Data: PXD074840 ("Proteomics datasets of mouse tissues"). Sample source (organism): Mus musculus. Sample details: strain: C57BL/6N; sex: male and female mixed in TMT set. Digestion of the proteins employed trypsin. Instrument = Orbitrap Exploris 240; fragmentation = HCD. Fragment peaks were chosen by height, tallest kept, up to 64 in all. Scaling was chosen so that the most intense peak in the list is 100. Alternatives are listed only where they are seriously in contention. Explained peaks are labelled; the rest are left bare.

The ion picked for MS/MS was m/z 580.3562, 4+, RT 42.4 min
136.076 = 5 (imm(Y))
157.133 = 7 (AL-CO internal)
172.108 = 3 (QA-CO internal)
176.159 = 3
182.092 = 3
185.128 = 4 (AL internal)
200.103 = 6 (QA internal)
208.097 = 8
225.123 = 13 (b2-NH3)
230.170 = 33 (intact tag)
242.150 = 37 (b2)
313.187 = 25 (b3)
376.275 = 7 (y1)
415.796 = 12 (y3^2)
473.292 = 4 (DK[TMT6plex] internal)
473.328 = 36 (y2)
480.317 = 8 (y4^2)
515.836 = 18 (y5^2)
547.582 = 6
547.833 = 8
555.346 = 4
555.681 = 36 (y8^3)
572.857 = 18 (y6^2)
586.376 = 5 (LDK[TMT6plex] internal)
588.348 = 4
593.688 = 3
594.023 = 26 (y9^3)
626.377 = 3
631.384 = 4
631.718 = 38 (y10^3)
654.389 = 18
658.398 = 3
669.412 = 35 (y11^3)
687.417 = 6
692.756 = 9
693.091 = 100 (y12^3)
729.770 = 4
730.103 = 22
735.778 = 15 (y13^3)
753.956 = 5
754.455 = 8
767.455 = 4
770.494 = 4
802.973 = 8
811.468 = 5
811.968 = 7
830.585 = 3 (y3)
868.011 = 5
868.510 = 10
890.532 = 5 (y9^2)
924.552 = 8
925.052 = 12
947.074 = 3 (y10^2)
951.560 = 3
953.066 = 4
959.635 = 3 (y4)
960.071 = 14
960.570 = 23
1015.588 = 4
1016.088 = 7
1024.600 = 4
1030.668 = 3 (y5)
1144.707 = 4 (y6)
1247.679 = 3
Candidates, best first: {"IQALLDK[TMT6plex]YNAEK[TMT6plex]PK[TMT6plex]": "99%"}
Modified residues: a TMT 6/10/11-plex tag on K7, a TMT 6/10/11-plex tag on K12 and a TMT 6/10/11-plex tag on K14
Elemental formula: C98[13C]12H183N22[15N]3O28
Calculated monoisotopic mass: 2317.3978 Da
Error: -0.9 ppm
Backbone bonds with an ion: 12 of 13
Source protein: Catalase (Cat, P24270)
Position in protein: 493-506
Species: Mus musculus
Observed mass: 2317.396 Da
Order not shown by the fragments: K7-Y8